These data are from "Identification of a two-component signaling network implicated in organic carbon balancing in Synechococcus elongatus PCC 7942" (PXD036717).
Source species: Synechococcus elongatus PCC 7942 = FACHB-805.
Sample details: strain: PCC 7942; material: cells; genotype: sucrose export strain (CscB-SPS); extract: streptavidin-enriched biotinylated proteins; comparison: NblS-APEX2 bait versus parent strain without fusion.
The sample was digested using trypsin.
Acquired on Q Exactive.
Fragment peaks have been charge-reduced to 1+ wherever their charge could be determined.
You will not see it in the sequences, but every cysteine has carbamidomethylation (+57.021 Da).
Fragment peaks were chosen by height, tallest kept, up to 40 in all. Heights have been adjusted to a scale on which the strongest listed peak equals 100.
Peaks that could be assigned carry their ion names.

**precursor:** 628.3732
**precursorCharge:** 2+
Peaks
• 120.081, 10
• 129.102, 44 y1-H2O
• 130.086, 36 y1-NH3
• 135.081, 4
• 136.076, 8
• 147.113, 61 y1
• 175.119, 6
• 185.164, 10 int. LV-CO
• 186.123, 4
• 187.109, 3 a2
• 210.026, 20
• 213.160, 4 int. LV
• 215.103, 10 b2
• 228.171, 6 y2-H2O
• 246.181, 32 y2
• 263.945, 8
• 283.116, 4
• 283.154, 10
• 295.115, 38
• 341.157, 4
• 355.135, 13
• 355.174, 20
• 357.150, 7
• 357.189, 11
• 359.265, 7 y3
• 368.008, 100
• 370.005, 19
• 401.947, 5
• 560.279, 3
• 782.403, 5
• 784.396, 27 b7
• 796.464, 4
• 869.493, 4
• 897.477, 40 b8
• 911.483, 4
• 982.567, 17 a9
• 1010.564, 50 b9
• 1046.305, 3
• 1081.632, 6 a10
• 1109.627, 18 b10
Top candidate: VDADRNLLLVK [98%]
Mods: none
Chemical formula: C55H98N16O17
Intensity explained: 54%
Bond coverage: 5 of 10
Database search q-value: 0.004